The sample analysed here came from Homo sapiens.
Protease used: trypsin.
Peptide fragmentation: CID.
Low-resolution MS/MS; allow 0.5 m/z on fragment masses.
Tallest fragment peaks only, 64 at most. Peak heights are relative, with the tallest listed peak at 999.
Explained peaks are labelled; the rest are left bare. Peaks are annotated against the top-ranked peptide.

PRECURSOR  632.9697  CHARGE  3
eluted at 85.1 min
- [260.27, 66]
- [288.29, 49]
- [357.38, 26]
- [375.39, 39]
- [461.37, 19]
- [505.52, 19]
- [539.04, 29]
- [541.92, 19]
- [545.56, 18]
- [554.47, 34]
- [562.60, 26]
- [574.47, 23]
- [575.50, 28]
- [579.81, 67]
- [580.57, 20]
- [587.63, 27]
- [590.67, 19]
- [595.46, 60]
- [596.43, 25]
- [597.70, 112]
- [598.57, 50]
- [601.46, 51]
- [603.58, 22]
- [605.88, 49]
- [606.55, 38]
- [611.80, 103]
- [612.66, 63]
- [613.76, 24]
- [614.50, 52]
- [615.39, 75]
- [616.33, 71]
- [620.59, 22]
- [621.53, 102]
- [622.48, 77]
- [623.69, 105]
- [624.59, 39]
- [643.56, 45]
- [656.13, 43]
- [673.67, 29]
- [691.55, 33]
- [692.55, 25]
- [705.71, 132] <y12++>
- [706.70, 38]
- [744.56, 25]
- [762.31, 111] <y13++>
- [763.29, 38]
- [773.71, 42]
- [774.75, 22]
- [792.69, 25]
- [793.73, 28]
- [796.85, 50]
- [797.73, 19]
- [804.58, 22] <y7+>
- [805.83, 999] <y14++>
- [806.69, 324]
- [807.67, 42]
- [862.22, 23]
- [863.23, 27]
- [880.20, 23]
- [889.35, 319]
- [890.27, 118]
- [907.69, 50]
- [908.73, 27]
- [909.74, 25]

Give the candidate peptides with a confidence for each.
C[+71.0371]LSLVM[+15.9949]DDEIESEAKK (strong)

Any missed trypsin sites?
The missed-cleavage count is 1, with no cut after K15.